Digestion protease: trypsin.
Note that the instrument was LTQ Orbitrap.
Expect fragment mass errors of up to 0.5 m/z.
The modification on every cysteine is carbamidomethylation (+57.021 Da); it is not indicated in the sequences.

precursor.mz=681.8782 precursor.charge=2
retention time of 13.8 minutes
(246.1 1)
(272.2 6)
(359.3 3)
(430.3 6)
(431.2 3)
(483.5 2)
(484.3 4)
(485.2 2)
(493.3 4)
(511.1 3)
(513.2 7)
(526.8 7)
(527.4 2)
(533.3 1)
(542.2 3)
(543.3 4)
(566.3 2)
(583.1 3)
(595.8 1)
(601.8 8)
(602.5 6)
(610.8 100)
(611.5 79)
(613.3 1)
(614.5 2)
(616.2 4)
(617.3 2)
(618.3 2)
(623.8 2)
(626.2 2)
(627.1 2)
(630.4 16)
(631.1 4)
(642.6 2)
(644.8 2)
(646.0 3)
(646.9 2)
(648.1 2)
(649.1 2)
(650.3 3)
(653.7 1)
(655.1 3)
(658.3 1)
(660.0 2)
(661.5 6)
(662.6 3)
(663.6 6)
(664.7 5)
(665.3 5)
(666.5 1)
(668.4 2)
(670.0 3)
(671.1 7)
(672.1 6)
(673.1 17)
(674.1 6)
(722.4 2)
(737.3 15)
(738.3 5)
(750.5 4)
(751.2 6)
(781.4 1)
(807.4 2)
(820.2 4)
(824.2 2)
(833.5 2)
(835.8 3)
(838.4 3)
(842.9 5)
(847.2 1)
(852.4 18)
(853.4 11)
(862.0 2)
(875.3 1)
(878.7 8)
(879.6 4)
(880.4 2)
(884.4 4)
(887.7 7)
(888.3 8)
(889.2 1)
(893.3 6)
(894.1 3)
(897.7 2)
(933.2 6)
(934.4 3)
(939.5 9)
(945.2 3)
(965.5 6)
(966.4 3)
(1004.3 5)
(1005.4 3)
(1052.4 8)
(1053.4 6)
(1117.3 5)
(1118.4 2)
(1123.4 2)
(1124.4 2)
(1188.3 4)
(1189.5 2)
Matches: {"AAPASIDGHLALAR": "99%"}
Precursor mass error: +0.2 ppm
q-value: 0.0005
Stretches of unproven order: G8-H9, A13-R14
Peak labels:
| m/z | ion |
|---|---|
| 246.1 | y2 |
| 359.3 | y3 |
| 430.3 | y4 |
| 543.3 | y5 |
| 610.8 | y12++ |
| 626.2 | b7 |
| 665.3 | b8-H2O |
| 666.5 | b8-H2O isotope |
| 673.1 | p-H2O++ |
| 737.3 | y7 |
| 738.3 | y7 isotope |
| 820.2 | b9 |
| 852.4 | y8 |
| 853.4 | y8 isotope |
| 965.5 | y9 |
| 966.4 | y9 isotope |
| 1052.4 | y10 |
| 1053.4 | y10 isotope |
| 1123.4 | y11 |
| 1124.4 | y11 isotope |